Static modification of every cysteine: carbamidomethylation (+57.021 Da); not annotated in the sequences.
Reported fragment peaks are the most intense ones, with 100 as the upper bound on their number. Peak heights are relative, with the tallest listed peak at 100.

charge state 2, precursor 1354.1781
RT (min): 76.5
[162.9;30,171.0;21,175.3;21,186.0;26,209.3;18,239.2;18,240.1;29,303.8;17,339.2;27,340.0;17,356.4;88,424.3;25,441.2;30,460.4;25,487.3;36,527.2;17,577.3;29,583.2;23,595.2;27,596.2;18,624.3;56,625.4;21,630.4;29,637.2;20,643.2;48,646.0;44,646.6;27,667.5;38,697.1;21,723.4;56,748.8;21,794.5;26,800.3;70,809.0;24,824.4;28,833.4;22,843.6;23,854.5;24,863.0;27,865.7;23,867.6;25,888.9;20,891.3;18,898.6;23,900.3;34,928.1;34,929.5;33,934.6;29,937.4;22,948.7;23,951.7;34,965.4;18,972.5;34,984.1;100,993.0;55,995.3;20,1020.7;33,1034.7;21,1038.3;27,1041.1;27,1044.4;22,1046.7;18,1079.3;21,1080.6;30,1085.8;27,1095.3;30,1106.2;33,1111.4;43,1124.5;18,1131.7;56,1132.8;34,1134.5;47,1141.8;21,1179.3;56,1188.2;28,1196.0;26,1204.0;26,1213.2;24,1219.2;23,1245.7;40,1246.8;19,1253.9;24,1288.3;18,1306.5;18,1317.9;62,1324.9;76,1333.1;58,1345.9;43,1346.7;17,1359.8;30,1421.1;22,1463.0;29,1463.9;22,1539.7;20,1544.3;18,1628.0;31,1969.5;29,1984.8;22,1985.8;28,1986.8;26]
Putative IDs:
  [Carbamyl]-QIAMHVAATNPTALDASGVDQAVVER (tentative)
Measured neutral mass: 2706.342 Da
Fragment matches:
175.3	y1
972.5	y9
1245.7	y12
1628.0	y16
1984.8	y20
993.0	y20 2+
1111.4	y22 2+
356.4	b3
487.3	b4
624.3	b5
723.4	b6
794.5	b7
865.7	b8
1080.6	b10
898.6	y8-NH3
339.2	b3-NH3
948.7	b9-H2O or y19-H2O 2+
625.4	b5 isotope
1246.8	y12 isotope
1985.8	y20 isotope

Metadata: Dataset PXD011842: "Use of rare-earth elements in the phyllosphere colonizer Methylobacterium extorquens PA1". Sample from Methylorubrum extorquens PA1. Sample conditions: strain: PA1; material: bacterial cells. The peptides result from digestion with trypsin. Spectra were acquired by HCD fragmentation; the instrument was Orbitrap Fusion. Fragment masses are of low resolution, good to about 0.5 m/z.